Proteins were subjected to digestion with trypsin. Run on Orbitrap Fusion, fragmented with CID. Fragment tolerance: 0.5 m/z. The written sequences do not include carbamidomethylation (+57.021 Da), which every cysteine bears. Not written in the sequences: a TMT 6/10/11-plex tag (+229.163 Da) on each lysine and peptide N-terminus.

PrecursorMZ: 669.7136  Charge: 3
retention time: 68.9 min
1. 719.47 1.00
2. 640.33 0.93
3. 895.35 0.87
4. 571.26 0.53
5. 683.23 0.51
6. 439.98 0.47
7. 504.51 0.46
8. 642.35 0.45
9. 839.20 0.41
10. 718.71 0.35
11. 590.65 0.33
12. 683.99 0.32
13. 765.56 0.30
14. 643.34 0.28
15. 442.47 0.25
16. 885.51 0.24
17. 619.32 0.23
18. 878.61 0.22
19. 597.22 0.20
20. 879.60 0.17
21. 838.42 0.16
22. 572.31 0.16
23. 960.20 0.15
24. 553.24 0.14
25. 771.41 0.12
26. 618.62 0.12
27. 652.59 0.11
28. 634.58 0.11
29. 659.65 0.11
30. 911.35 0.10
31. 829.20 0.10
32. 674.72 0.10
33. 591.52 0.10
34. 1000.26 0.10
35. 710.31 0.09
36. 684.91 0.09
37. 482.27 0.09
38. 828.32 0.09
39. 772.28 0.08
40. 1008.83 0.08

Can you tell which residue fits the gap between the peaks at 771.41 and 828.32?
A residue mass of 57.02, that of glycine (G), matches the observed gap of 56.91.

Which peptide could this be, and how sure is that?
LVPLLLEDGGEAPAALEA
How sure: 0.99

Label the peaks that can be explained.
b2+ (442.47), y6+ (571.26), y6+ iso1 (572.31), b9++ (590.65), y7+ (642.35), b4+ (652.59), b11++ (683.23), b12++ (718.71), b5+ (765.56), y8+ (771.41), y9+ (828.32), b15++ (838.42), b6+ (878.61), y10+ (885.51), b16++ (895.35)